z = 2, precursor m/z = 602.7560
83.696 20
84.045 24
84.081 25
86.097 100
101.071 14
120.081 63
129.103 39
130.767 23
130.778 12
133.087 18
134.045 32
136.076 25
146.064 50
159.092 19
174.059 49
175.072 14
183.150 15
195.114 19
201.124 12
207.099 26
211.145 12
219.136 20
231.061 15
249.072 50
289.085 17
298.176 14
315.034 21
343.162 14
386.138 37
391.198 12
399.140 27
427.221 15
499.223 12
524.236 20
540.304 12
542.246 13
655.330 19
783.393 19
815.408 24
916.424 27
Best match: [Acetyl]-MDPLSELQDD
Assignment confidence: 0.99
Alternatives: none found
PTMs: acetylation on the N-terminus
Elemental formula: C49H77N11O22S
Monoisotopic mass: 1203.4965 Da
Precursor mass error: +0.8 ppm
Explained intensity: 47%
Backbone bonds with an ion: 6 of 9
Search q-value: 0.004
Protein match: Rho GTPase-activating protein 1 (ARHGAP1, Q07960)
Taxon: Homo sapiens
Identified fragments: 84.045: Imm-E-H2O; 86.097: Imm-L/I; 101.071: Imm-Q; 134.045: y1; 146.064: a1; 174.059: b1; 231.061: y2-H2O; 249.072: y2; 289.085: b2; 298.176: int. PLS; 386.138: b3; 427.221: int. PLSE; 499.223: b4; 540.304: int. PLSEL; 916.424: y8

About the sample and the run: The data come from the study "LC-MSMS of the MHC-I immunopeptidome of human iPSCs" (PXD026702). Sample organism: Homo sapiens. Cell pellets lysed in detergent buffer, MHC-I complexes immunoprecipitated with W6/32 beads, acid-eluted, peptides desalted on C18 stage tips; nanoLC C18 (56 or 106 min gradient) on Q Exactive HF, positive mode, top-20 DDA. The peptides went into the measurement without being digested by a protease. The spectra were recorded on Q Exactive HF.